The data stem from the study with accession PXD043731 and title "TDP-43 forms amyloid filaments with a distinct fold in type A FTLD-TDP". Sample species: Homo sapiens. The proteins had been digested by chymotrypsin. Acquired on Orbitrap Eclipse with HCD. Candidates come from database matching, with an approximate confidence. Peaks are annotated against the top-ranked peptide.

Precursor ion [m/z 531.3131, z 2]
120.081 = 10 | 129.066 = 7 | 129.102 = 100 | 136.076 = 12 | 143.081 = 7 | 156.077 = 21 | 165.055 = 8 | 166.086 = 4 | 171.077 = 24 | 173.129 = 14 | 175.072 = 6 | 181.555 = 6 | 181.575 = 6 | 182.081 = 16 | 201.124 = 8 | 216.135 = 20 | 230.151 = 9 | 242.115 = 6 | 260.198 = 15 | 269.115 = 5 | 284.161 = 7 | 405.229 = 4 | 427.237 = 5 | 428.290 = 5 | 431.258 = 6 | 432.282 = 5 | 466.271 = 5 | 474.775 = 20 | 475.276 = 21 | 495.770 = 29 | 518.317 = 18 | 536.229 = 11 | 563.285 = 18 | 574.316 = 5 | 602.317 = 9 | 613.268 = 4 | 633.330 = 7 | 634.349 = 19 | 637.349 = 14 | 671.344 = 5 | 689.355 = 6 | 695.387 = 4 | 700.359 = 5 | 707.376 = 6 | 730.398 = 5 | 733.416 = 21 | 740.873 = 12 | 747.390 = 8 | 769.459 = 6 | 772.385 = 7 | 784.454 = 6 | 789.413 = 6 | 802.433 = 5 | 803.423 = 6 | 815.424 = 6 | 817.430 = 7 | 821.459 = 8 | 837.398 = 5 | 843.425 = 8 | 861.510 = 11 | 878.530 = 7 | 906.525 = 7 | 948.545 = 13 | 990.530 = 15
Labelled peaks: 173.13 (a2), 201.12 (b2), 260.20 (y2), 428.29 (b4), 431.26 (y8++), 432.28 (y4), 474.78 (y9++), 475.28 (y9++ M+1), 634.35 (y6), 733.42 (y7), 802.43 (b8), 861.51 (y8), 948.55 (y9)
Best match: ISKVSDATKL 0.99
Mods: none; Precursor error: -1.1 ppm; Intensity explained: 23%; Residues the ladder does not order: S5-D6, A7-T8, K9-L10